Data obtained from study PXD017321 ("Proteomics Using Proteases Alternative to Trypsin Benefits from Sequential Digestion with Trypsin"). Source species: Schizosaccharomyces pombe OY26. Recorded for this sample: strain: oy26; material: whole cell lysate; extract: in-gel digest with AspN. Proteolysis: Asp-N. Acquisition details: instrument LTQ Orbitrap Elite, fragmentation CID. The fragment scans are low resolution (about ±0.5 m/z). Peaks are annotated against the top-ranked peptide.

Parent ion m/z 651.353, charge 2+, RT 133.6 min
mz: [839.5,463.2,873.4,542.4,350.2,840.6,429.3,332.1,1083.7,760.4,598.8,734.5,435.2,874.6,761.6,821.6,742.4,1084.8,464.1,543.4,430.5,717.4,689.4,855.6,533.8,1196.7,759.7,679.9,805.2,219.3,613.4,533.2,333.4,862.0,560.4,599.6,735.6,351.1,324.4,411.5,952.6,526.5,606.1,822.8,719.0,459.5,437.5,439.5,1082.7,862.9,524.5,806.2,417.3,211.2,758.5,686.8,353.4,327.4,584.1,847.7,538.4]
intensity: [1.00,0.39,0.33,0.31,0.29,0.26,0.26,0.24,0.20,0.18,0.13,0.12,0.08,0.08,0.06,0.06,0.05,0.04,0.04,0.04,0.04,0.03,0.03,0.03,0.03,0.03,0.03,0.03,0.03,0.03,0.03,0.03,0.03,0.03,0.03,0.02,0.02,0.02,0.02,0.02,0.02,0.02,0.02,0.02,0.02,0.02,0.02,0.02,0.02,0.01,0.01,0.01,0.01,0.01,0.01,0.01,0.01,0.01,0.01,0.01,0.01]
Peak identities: 219.3 y2; 429.3 y4; 542.4 y5; 613.4 y6; 839.5 y8; 952.6 y9; 350.2 b3; 463.2 b4; 560.4 b5; 689.4 b6; 760.4 b7; 873.4 b8; 1083.7 b10; 1196.7 b11; 821.6 y8-H2O; 332.1 b3-H2O; 435.2 a4; 351.1 b3 isotope; 464.1 b4 isotope; 543.4 y5 isotope; 761.6 b7 isotope; 822.8 y8-H2O isotope; 840.6 y8 isotope; 1084.8 b10 isotope
Assignment: DSFIPEALPILS, firm
Molecular formula: C61H96N12O19; Calculated mass: 1300.6915 Da; Bond coverage: 8 of 11; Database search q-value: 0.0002; Protein's organism: Schizosaccharomyces pombe; Measured neutral mass: 1300.691 Da